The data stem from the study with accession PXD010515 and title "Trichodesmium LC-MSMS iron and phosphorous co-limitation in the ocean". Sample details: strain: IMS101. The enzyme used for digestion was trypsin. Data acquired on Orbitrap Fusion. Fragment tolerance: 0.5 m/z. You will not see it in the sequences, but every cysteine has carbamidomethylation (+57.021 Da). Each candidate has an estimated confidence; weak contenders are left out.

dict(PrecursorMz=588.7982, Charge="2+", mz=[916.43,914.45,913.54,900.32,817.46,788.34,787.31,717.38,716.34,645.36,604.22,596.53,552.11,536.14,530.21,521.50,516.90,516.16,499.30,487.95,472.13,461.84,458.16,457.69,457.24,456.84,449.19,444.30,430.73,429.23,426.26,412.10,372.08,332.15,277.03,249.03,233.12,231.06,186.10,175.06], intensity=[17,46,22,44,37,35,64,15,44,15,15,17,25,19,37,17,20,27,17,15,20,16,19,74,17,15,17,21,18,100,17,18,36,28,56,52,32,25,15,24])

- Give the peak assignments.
  y3 at 332.15 | y4 at 429.23 | y5 at 530.21 | y6 at 645.36 | y7 at 716.34 | y8 at 787.31 | y9 at 900.32 | b2 at 277.03 | y4-17 at 412.10 | b3-18 at 372.08 | a2 at 249.03 | y7 M+1 at 717.38 | y8 M+1 at 788.34

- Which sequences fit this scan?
  * EFLAADTPGQK: almost certain, 99%